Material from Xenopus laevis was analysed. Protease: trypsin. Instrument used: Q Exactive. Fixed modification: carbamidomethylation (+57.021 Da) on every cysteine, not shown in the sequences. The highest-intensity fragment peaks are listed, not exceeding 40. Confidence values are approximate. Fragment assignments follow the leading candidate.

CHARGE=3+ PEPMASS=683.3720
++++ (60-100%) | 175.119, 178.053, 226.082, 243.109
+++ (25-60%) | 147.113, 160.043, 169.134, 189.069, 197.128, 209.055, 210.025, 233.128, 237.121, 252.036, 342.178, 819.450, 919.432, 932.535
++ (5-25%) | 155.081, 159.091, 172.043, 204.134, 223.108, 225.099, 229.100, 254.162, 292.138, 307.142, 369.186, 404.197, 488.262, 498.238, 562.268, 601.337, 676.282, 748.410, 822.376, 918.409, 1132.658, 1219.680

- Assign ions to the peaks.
  175.12 = y1 +R | 488.26 = y4 +QNA | 601.34 = y5 +I | 748.41 = y6 +F | 819.45 = y7 +A | 932.54 = y8 +I | 1132.66 = y10 +TV | 1219.68 = y11 +S | 243.11 = b2 +NQ | 342.18 = b3 +V | 225.10 = b2-H2O | 226.08 = b2-NH3

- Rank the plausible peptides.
  NQVPVPGHSTVIAFIQNAR
Probability: 0.99

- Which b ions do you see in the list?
  b2 and b3.

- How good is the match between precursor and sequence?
  m/z (calc) = 683.3727; error = -1.0 ppm.